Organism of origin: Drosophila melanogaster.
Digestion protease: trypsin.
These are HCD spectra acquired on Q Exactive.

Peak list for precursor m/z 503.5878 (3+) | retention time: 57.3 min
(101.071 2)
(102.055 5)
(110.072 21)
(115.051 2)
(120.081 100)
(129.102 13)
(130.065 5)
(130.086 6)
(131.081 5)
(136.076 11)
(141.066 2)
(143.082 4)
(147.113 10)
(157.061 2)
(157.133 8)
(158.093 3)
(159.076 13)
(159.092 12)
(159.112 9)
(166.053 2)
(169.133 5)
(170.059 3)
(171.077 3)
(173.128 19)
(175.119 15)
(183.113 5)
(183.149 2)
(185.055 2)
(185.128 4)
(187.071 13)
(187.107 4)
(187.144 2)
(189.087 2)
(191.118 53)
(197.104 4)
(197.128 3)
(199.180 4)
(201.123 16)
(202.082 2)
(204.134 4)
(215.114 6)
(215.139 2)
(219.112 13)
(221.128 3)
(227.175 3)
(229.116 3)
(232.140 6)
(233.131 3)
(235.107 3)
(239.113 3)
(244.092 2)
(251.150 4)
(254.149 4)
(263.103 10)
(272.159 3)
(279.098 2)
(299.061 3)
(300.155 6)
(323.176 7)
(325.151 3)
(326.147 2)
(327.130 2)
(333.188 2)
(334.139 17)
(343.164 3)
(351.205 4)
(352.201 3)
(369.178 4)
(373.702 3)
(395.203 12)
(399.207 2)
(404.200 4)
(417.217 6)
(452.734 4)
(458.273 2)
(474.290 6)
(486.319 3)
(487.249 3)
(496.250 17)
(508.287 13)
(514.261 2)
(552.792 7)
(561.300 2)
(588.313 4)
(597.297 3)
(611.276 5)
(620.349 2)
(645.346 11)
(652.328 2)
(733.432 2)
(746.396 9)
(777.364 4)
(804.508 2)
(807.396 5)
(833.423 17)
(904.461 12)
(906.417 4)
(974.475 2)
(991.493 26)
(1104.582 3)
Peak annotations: [(110.072, "immonium H"), (120.081, "immonium F"), (131.081, "internal SA-CO"), (136.076, "immonium Y"), (141.066, "internal SA-H2O"), (157.133, "internal AL-CO"), (158.093, "y1-NH3"), (159.076, "internal SA"), (171.077, "internal ST-H2O"), (173.128, "internal LS-CO"), (175.119, "y1"), (183.113, "internal LS-H2O"), (185.128, "internal AL"), (187.071, "internal DA"), (189.087, "internal ST"), (191.118, "a2"), (201.123, "internal LS"), (215.114, "y2-NH3"), (219.112, "b2"), (232.140, "y2"), (235.107, "internal FD-CO"), (239.113, "internal TH"), (251.150, "internal HL"), (254.149, "internal ALS-H2O"), (263.103, "internal FD"), (272.159, "internal ALS"), (300.155, "internal DAL"), (323.176, "y5²⁺"), (326.147, "internal STH"), (334.139, "b3"), (373.702, "y6²⁺"), (395.203, "y3"), (417.217, "y7²⁺"), (452.734, "y8²⁺"), (487.249, "y9-H2O²⁺"), (496.250, "y9²⁺"), (508.287, "y4"), (552.792, "y10²⁺"), (588.313, "y11²⁺"), (645.346, "y5"), (746.396, "y6"), (833.423, "y7"), (904.461, "y8"), (974.475, "y9-NH3"), (991.493, "y9"), (1104.582, "y10")]
Best candidate: AFDALSASTHLYGR
Est. probability: 0.99
Elemental formula: C67H101N19O21; Mass error: -0.2 ppm; Explained intensity: 73%; Backbone bonds with an ion: 12 of 13; Residues the ladder does not order: A1-F2